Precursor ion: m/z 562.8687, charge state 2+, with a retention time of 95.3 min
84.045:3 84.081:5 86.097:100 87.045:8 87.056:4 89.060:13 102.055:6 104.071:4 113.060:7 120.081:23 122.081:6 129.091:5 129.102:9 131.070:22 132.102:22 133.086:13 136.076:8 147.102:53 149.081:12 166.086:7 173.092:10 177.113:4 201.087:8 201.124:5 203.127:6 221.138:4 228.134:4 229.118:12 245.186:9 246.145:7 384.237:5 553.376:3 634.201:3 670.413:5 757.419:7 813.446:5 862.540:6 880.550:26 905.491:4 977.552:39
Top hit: VEVKLTPLIL (0.99)
Chemical formula: C54H97N11O14; Calculated mass: 1123.7216 Da; Error: +1.1 ppm; Bonds covered: 5 of 9; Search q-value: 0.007; Protein match: Delta(14)-sterol reductase LBR (LBR, Q14739); Organism: Homo sapiens; Precursor neutral mass: 1123.723 Da; Residues whose order the peaks leave open: V1-E2, V3-T6
Annotation:
84.045 3 immonium E-H2O
84.081 5 immonium K-NH3
86.097 100 immonium L/I
87.045 8 ?
87.056 4 ?
89.060 13 ?
102.055 6 immonium E
104.071 4 ?
113.060 7 ?
120.081 23 ?
122.081 6 ?
129.091 5 ?
129.102 9 ?
131.070 22 ?
132.102 22 y1+
133.086 13 ?
136.076 8 ?
147.102 53 ?
149.081 12 ?
166.086 7 ?
173.092 10 ?
177.113 4 ?
201.087 8 ?
201.124 5 a2+
203.127 6 ?
221.138 4 ?
228.134 4 ?
229.118 12 b2+
245.186 9 y2+
246.145 7 ?
384.237 5 b7++
553.376 3 ?
634.201 3 ?
670.413 5 b6+
757.419 7 ?
813.446 5 ?
862.540 6 b8-H2O+
880.550 26 b8+
905.491 4 ?
977.552 39 ?

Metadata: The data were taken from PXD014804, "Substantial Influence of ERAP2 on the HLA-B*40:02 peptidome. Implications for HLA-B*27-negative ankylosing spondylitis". Organism of origin: Homo sapiens. Experimental condition: strain: HMy2.C1R transfected with HLA-B*40:02; material: B lymphoblastoid cells; extract: HLA class I-bound peptides (W6/32 immunoaffinity, acid elution). Enzyme: none (no digestion step). The instrument was Q Exactive, and the fragmentation method was HCD.